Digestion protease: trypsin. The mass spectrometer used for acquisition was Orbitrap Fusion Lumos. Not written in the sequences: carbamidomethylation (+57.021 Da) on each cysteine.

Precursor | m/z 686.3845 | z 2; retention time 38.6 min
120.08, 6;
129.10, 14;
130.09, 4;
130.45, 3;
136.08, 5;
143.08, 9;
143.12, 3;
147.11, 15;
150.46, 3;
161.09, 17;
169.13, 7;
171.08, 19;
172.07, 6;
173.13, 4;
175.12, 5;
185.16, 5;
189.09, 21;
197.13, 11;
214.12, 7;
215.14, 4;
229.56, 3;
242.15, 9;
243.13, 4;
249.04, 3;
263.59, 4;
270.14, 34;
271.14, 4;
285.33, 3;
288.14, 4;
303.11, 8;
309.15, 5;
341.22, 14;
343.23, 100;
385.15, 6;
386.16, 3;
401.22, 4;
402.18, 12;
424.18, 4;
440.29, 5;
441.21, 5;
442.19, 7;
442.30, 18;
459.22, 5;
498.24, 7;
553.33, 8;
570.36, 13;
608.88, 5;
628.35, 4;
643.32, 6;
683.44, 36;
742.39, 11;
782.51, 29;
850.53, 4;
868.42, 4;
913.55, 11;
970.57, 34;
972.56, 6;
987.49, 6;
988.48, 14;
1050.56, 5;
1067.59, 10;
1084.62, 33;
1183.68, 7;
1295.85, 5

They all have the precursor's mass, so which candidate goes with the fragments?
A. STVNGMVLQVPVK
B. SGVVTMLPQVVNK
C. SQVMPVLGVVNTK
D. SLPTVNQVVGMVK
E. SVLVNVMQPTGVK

A
Number of matched b and y ions: 12 for A, 1 for B, 1 for C, 1 for D and 1 for E.

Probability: 0.99
Marked peaks: 129.10: y1-18, 130.09: y1-17, 147.11: y1, 161.09: a2, 169.13: int(VP-28), 171.08: b2-18, 172.07: int(NG), 189.09: b2, 197.13: int(VP), 214.12: int(VN), 242.15: int(LQ), 270.14: b3-18, 271.14: int(VNG), 288.14: int(GMV), 303.11: int(NGM), 341.22: int(VLQ), 343.23: y3, 401.22: int(GMVL), 402.18: int(VNGM), 440.29: int(VLQV), 441.21: b5-18, 442.19: b5-17, 442.30: y4, 459.22: b5, 553.33: y5-17, 570.36: y5, 683.44: y6, 782.51: y7, 913.55: y8, 970.57: y9, 1067.59: y10-17, 1084.62: y10, 1183.68: y11